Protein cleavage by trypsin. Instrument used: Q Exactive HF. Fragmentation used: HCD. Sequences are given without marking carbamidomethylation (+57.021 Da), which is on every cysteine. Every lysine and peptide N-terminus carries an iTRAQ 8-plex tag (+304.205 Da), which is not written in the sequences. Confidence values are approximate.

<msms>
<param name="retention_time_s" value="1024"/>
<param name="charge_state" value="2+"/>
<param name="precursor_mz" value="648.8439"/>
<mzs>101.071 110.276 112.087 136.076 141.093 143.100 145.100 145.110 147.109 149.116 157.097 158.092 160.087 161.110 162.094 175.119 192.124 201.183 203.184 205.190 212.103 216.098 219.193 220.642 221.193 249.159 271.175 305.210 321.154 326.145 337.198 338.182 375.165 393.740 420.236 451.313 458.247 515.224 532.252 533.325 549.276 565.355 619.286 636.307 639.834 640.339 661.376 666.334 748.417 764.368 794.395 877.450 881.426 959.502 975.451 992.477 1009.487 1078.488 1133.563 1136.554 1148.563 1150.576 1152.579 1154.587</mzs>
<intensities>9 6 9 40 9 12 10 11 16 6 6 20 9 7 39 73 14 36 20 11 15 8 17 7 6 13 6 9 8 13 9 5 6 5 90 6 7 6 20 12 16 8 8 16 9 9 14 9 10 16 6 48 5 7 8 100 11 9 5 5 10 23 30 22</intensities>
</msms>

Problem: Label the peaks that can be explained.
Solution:
175.119 y_1 +R
338.182 y_2 +Y
549.276 y_4 +PN
636.307 y_5 +S
764.368 y_6 +Q
877.450 y_7 +I
420.236 b_1 +D
533.325 b_2 +I
661.376 b_3 +Q
748.417 b_4 +S
959.502 b_6 +PN
158.092 y_1-NH3
321.154 y_2-NH3
532.252 y_4-NH3
619.286 y_5-NH3
639.834 precursor-H2O^2+
640.339 precursor-NH3^2+
212.103 internal-PN
216.098 internal-QS
375.165 internal-PNY
101.071 immonium Q
112.087 immonium R-NH3
136.076 immonium Y
305.210 whole tag

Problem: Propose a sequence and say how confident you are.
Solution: DIQSPNYR
Reliability: 99%

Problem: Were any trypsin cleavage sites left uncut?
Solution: The peptide contains none.

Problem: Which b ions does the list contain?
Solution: b1, b2, b3, b4 and b6.

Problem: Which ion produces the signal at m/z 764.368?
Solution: m/z 764.368 is y_6: the last 6 residues (QSPNYR), charge 1+.

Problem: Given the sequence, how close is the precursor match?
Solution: theoretical_mz=648.8461; error=-3.4 ppm.